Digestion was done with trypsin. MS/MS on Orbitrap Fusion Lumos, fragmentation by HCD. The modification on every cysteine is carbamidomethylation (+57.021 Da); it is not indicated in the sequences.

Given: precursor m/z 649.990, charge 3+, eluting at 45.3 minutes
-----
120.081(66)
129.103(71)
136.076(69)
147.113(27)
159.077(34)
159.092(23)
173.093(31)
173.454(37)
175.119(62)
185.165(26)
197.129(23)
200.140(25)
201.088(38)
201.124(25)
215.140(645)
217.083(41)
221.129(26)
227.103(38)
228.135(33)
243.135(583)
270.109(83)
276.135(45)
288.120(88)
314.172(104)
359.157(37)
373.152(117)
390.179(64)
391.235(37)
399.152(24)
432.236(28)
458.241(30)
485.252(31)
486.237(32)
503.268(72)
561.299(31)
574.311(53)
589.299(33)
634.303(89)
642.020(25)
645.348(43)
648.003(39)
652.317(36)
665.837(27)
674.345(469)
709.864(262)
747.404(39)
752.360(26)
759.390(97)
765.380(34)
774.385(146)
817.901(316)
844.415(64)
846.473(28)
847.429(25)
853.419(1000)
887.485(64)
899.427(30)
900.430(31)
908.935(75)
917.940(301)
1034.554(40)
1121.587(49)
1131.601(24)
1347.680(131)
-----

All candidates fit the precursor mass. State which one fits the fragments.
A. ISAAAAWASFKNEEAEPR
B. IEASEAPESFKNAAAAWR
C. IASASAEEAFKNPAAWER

B, which is IEASEAPESFKNAAAAWR.

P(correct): 0.99
Peaks accounted for: 120.081 (immonium F), 159.077 (internal AS), 159.092 (immonium W), 173.093 (internal EA-CO), 175.119 (y1+), 201.088 (internal EA), 215.140 (a2+), 217.083 (internal SE), 227.103 (internal PE), 243.135 (b2+), 270.109 (internal EAS-H2O), 288.120 (internal EAS), 314.172 (b3+), 359.157 (internal ASEA), 432.236 (y3+), 503.268 (y4+), 561.299 (y10++), 574.311 (y5+), 589.299 (internal PESFK), 645.348 (y6+), 652.317 (b12++), 665.837 (y12-NH3++), 674.345 (y12++), 709.864 (y13++), 759.390 (y7+), 765.380 (y14-H2O++), 774.385 (y14++), 817.901 (y15++), 844.415 (y16-H2O++), 853.419 (y16++), 887.485 (y8+), 908.935 (y17-H2O++), 917.940 (y17++), 1034.554 (y9+), 1121.587 (y10+), 1347.680 (y12+)